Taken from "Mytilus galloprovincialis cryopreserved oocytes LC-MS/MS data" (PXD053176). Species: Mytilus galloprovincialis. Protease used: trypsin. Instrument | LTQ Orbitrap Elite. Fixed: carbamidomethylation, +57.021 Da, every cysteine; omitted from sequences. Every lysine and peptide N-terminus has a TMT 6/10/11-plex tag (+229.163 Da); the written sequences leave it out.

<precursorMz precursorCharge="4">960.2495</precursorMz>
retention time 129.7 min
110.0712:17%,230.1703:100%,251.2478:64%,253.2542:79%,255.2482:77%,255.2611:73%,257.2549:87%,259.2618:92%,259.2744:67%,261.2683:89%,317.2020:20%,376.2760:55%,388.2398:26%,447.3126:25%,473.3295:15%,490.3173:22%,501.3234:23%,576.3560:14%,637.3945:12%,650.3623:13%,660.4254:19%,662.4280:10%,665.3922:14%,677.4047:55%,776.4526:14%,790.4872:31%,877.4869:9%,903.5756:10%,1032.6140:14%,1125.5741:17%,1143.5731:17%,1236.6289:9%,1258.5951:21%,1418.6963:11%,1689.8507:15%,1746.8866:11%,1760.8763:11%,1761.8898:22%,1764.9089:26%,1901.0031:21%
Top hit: STAGGKPM(+15.99)EITGTHTEMTSDEAVELITEAK, probability 60% or STAGGKPMEITGTHTEM(+15.99)TSDEAVELITEAK, probability 30%
Protein: NAD(P) transhydrogenase, mitochondrial (MGAL_10B079845, A0A8B6HSX3) | Location: 877-906 | Organism: Mytilus galloprovincialis | Measured neutral mass: 3836.969 Da
What each peak is (first sequence): 376.2760 [y1]; 447.3126 [y2]; 576.3560 [y3]; 677.4047 [y4]; 790.4872 [y5]; 903.5756 [y6]; 1032.6140 [y7]; 317.2020 [b1]; 110.0712 [imm. H]; 230.1703 [cleaved tag]